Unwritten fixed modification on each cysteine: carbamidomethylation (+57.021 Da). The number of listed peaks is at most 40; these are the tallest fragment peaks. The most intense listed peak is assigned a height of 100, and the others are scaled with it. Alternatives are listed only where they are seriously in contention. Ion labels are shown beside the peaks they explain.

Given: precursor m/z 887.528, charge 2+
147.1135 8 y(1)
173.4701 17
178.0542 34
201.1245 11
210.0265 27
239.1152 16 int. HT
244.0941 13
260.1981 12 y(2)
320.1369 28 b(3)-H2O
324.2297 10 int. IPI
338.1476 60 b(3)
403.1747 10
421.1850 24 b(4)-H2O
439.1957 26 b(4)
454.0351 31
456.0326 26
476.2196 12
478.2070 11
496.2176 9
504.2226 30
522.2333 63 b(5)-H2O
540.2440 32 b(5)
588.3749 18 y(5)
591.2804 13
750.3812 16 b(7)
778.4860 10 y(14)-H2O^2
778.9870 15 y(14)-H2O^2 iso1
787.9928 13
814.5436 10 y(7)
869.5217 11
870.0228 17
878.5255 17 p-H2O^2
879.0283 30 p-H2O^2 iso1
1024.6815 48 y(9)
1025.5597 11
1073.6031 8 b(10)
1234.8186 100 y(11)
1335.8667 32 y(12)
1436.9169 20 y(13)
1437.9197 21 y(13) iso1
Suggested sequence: EAHTTPIPILINTLLK - 0.99
PTMs: none
Molecular formula: C82H140N20O23
Bond coverage: 9 of 15
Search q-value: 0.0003

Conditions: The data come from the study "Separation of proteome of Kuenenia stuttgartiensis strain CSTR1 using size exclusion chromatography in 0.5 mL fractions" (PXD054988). Taxon: Candidatus Kuenenia stuttgartensis. Protein cleavage by trypsin. Acquisition: HCD on Orbitrap Fusion.